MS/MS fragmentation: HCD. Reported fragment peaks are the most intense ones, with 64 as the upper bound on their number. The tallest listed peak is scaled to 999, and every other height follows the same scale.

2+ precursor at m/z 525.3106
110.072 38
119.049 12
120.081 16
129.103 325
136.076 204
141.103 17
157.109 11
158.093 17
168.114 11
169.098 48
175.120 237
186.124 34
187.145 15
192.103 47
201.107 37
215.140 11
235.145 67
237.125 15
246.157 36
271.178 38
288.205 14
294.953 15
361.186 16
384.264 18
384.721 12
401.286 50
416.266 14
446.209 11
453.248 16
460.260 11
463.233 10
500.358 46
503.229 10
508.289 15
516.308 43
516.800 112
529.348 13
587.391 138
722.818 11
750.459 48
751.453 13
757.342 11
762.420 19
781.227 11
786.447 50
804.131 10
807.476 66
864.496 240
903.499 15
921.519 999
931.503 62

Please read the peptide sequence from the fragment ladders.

The precursor, m/z 525.3106 with charge state 2+, has neutral mass 1048.607 Da.

From a start of water plus a proton (19.018), the y ions read from the C-terminal end:
y1 175.120: +156.102 = R
y2 288.205: +113.085 = L/I
y3 401.286: +113.081 = L/I
y4 500.358: +99.072 = V
y5 587.391: +87.033 = S
y6 750.459: +163.068 = Y
y7 807.476: +57.017 = G
y8 864.496: +57.020 = G
y9 921.519: +57.023 = G
Going from the last y ion to the whole peptide (MH+): 128.09 = K

From the N-terminus, the b series, with one proton (1.007) as its origin:
b2 186.124: +185.117 = a gap that fits G + K (order open)
b? 463.233: +277.109 = a gap that fits N + Y (order open)
b? 762.420: +299.187 = a gap, left open
Taking water and the last b ion from MH+ leaves 269.18 = a gap that fits L/I + R (order open)

The matched peptide reads KGGGYSVLIR and has a calculated mass of 1048.603 Da. Telling L from I takes more than these masses.

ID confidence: 99%
Fragment assignments: immonium Y (136.076), y1-18 (157.109), y1-17 (158.093), b2-18 (168.114), b2-17 (169.098), y1 (175.120), b2 (186.124), y2-17 (271.178), y2 (288.205), y3-17 (384.264), y3 (401.286), b5-17 (446.209), b5 (463.233), y4 (500.358), p-18(2+) (516.308), p-17(2+) (516.800), y5 (587.391), y6 (750.459), b8 (762.420), y7 (807.476), y8 (864.496), y9-18 (903.499), y9 (921.519)